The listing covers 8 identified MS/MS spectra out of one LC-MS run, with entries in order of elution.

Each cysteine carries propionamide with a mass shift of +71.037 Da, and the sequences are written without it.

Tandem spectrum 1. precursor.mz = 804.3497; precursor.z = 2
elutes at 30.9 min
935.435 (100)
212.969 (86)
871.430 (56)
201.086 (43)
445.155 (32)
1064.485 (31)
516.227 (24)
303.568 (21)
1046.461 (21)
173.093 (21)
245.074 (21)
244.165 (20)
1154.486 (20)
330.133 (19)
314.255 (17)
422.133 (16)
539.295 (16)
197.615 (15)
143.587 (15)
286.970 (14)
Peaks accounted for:
* 935.435 = y7
* 1064.485 = y8
* 201.086 = b2
* 330.133 = b3
* 445.155 = b4
* 1046.461 = y8-H2O
* 173.093 = a2
Likeliest peptide: AEEDVEPECIM[Oxidation]QK
Reliability: 90%
Theoretical neutral mass: 1606.6855 Da; Protein: Drebrin-like protein (DBNL, A6H7G2)

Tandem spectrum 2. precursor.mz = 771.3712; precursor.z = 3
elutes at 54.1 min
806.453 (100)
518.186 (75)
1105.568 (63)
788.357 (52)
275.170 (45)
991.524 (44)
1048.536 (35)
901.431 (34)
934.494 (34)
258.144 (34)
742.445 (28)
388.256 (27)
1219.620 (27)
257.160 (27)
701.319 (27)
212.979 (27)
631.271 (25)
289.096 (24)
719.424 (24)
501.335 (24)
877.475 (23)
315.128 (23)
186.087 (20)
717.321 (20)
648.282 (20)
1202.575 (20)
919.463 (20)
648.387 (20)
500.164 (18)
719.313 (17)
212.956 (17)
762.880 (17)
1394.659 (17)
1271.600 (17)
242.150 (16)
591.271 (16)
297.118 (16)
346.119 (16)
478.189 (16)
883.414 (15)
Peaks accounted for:
* 275.170 = y2
* 388.256 = y3
* 501.335 = y4
* 648.387 = y5
* 719.424 = y6
* 806.453 = y7
* 877.475 = y8
* 934.494 = y9
* 991.524 = y10
* 1048.536 = y11
* 1105.568 = y12
* 1219.620 = y13
* 186.087 = b2
* 315.128 = b3
* 478.189 = b4
* 919.463 = b9
* 257.160 = y2-H2O
* 258.144 = y2-NH3
* 742.445 = y7-CH4SO
* 1202.575 = y13-NH3
* 297.118 = b3-H2O
* 518.186 = b5-NH3
* 631.271 = b6-NH3
* 701.319 = b7-H2O
* 788.357 = b8-H2O
* 901.431 = b9-H2O
* 242.150 = int. IQ
* 289.096 = int. CN
* 346.119 = int. CNG
Likeliest peptide: QGEYGLASICNGGGGASAM[Oxidation]LIQK
Reliability: 99%
Theoretical neutral mass: 2311.0937 Da; Protein: Acetyl-CoA acetyltransferase, mitochondrial (ACAT1, Q29RZ0)

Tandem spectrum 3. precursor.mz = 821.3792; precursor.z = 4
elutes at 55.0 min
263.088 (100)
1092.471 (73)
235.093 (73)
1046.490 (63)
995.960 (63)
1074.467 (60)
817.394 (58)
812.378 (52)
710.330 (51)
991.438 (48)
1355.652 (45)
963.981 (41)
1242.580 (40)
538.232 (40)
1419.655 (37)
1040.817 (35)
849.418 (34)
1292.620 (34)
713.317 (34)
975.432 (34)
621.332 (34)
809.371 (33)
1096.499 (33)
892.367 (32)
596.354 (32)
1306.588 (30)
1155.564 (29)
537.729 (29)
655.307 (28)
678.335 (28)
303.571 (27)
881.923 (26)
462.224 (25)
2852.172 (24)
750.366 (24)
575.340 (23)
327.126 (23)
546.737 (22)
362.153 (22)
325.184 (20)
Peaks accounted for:
* 596.354 = y5
* 1306.588 = y11
* 1419.655 = y12
* 710.330 = y12++
* 817.394 = y14++
* 995.960 = y18++
* 1046.490 = y19++
* 263.088 = b2
* 362.153 = b3
* 892.367 = b8
* 991.438 = b9
* 1092.471 = b10
* 546.737 = b10++
* 1242.580 = y11-CH4SO
* 1355.652 = y12-CH4SO
* 678.335 = y12-CH4SO++
* 1074.467 = b10-H2O
* 537.729 = b10-H2O++
* 538.232 = b10-NH3++
* 235.093 = a2
Likeliest peptide: MMVDKDGDVTVTNDGATILSM[Oxidation]M[Oxidation]DVDHQIAK
Reliability: 90%
Theoretical neutral mass: 3281.4924 Da; Protein: T-complex protein 1 subunit epsilon (CCT5, F1MWD3)

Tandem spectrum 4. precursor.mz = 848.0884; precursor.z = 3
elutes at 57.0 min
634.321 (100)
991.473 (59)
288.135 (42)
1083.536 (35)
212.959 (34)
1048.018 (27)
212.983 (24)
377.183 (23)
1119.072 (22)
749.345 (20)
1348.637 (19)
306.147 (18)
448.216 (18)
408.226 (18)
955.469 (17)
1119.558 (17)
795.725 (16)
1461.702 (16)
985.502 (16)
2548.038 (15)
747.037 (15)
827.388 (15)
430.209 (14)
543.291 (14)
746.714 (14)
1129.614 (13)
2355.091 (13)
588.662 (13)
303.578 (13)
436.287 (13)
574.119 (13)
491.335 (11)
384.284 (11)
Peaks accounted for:
* 408.226 = y3
* 634.321 = y5
* 749.345 = y6
* 991.473 = y16++
* 1048.018 = y17++
* 1083.536 = y18++
* 1119.072 = y19++
* 306.147 = b3
* 377.183 = b4
* 448.216 = b5
* 288.135 = b3-H2O
* 430.209 = b5-H2O
* 543.291 = b6-H2O
Likeliest peptide: GTFAALSELHCDKLHVDPENFK
Reliability: 90%
Theoretical neutral mass: 2541.2322 Da; Protein: Hemoglobin subunit beta (HBB, P02070)

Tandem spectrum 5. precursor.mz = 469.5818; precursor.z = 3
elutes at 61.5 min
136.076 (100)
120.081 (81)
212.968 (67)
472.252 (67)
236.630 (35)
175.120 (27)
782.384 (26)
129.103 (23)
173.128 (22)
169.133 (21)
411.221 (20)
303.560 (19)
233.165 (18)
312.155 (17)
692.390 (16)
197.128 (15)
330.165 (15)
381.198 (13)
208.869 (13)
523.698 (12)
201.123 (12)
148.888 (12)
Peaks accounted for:
* 175.120 = y1
* 472.252 = y4
* 236.630 = y4++
* 782.384 = y6
* 330.165 = b3
* 312.155 = b3-H2O
* 411.221 = b4-H2O
* 201.123 = a2
* 169.133 = int. VP-CO
* 197.128 = int. VP
* 120.081 = imm. F
* 136.076 = imm. Y
Likeliest peptide: EVTVPVFYPAER
Reliability: 90%
Theoretical neutral mass: 1405.7242 Da; Protein: Cell surface glycoprotein MUC18 (MCAM, E1BHQ9)

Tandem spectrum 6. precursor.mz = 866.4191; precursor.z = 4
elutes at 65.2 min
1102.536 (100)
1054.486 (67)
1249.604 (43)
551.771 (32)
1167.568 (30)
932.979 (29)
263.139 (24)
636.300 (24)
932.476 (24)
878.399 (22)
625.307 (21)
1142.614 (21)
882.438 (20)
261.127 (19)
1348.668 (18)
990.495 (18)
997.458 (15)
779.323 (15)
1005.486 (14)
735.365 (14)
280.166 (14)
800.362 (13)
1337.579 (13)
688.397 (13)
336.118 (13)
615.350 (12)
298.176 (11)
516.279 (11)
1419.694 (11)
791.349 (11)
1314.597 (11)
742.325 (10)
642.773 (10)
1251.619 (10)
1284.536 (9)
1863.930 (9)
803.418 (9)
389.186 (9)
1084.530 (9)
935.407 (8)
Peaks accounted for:
* 688.397 = y6
* 803.418 = y7
* 1005.486 = y9
* 1102.536 = y10
* 551.771 = y10++
* 1249.604 = y11
* 625.307 = y11++
* 1348.668 = y12
* 1419.694 = y13
* 1863.930 = y17
* 932.476 = y17++
* 263.139 = b2
* 878.399 = b9
* 800.362 = b16++
* 1084.530 = y10-H2O
* 742.325 = b15-NH3++
* 791.349 = b16-H2O++
* 280.166 = int. TVP-H2O
* 298.176 = int. TVP
* 516.279 = int. PISFA
* 615.350 = int. PISFAV
* 932.979 = y17++ isotope
Likeliest peptide: YVGGSNDKGLGM[Oxidation]GM[Oxidation]TVPISFAVFPSDDGDLQKK
Reliability: 90%
Theoretical neutral mass: 3461.6483 Da

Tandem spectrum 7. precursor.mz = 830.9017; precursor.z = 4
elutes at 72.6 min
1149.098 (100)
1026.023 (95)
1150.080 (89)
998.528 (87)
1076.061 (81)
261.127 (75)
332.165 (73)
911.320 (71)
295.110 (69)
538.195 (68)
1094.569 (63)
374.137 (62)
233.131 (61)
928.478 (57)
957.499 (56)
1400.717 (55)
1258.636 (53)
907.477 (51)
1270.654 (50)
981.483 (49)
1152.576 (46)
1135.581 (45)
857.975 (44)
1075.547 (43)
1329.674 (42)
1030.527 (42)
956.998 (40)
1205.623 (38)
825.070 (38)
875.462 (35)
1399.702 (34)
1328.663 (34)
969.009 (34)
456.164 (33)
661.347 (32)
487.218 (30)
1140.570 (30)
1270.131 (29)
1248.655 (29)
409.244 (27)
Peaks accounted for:
* 409.244 = y3
* 998.528 = y8
* 1135.581 = y9
* 1248.655 = y10
* 1026.023 = y17++
* 1075.547 = y18++
* 1149.098 = y19++
* 1205.623 = y20++
* 928.478 = y23+++
* 295.110 = b2
* 538.195 = b4
* 911.320 = b7
* 1140.570 = y19-NH3++
* 374.137 = int. PM[Oxidation]E
* 487.218 = int. PM[Oxidation]EI
Likeliest peptide: FM[Oxidation]QDPM[Oxidation]EIFVDDETKLTLHGLQQYYVK
Reliability: 90%
Theoretical neutral mass: 3319.5781 Da; Protein: Spliceosome RNA helicase DDX39B (DDX39B, Q3T147)

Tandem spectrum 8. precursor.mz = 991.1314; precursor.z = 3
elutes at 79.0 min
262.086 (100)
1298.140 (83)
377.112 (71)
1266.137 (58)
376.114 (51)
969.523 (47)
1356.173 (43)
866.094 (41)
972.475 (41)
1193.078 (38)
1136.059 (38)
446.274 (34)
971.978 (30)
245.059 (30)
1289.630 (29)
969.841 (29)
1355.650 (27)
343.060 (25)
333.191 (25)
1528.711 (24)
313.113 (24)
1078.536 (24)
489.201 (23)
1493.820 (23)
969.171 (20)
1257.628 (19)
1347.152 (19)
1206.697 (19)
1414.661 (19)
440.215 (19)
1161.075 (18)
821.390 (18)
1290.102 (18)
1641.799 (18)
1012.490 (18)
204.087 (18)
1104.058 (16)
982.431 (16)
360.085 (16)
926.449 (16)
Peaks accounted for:
* 333.191 = y2
* 446.274 = y3
* 926.449 = y7
* 1414.661 = y12
* 1528.711 = y13
* 1641.799 = y14
* 821.390 = y14++
* 971.978 = y17++
* 1078.536 = y19++
* 1136.059 = y20++
* 1193.078 = y21++
* 1298.140 = y23++
* 1355.650 = y24++
* 262.086 = b2
* 377.112 = b3
* 1104.058 = y20-CH4SO++
* 1161.075 = y21-CH4SO++
* 1266.137 = y23-CH4SO++
* 1289.630 = y23-NH3++
* 1347.152 = y24-NH3++
* 245.059 = b2-NH3
* 313.113 = b3-CH4SO
* 360.085 = b3-NH3
* 440.215 = int. DPLN
* 972.475 = y17++ isotope
Likeliest peptide: NM[Oxidation]DPLNDNVTSLLNASSDKFM[Oxidation]ADLWK
Reliability: 90%
Theoretical neutral mass: 2970.3739 Da; Protein: Myosin-11 (MYH11, A0A3Q1LWN6)

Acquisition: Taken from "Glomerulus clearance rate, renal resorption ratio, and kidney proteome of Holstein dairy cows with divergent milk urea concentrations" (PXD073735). Taxon: Bos taurus. The proteins had been digested by trypsin. Source instrument: Q Exactive HF.